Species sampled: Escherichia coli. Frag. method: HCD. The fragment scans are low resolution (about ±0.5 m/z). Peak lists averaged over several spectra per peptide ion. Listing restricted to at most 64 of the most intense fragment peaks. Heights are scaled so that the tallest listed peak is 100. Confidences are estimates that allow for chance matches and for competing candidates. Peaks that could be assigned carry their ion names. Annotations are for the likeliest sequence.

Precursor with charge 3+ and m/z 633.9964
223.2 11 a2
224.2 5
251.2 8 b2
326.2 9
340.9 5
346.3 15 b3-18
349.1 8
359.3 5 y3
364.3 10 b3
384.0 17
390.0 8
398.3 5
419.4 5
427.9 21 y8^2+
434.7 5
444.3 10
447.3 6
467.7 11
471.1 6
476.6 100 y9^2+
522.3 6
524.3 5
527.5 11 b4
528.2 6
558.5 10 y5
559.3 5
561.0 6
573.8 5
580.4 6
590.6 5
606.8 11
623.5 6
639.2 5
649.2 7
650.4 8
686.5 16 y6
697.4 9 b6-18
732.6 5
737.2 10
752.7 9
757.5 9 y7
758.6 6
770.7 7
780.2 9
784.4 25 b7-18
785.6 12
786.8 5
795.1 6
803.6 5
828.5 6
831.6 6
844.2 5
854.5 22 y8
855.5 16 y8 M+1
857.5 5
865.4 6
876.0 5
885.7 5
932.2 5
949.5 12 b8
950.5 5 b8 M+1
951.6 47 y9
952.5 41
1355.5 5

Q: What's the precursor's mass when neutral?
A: Using (m/z − 1.00728) × 3, the mass is 1898.967 Da.

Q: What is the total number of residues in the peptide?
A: 17 residues long.

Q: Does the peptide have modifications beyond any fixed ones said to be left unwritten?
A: Yes, the peptide bears oxidation on M8.

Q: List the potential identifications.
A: HLIYSTSM(ox)PPAQAQALR
P(correct): 0.99
Alternatives: none found